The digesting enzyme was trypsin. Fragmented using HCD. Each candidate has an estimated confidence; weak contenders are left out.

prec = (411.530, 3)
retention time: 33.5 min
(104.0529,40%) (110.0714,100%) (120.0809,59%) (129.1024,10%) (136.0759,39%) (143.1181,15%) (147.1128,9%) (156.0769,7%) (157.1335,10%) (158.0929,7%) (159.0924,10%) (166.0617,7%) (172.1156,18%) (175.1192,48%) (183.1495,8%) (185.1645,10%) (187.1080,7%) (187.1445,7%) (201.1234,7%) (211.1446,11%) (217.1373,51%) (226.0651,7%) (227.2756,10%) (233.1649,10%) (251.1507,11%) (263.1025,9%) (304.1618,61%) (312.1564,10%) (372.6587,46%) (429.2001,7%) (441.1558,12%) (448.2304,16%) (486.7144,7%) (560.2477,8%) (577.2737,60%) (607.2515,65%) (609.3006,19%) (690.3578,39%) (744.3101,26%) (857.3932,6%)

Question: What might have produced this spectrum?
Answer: LFDLHGMDER (prob. 99%)

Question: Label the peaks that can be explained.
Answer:
| m/z | ion |
|---|---|
| 110.0714 | immonium H |
| 607.2515 | y5 |
| 304.1618 | y2 |
| 120.0809 | immonium F |
| 175.1192 | y1 |
| 372.6587 | y6^2 |
| 104.0529 | immonium M |
| 744.3101 | y6 |
| 441.1558 | int HGMD |
| 251.1507 | int LH |
| 233.1649 | a2 |
| 263.1025 | int FD |
| 560.2477 | y9^2 |
| 158.0929 | y1-NH3 |
| 486.7144 | y8^2 |
| 429.2001 | y7^2 |
| 857.3932 | y7 |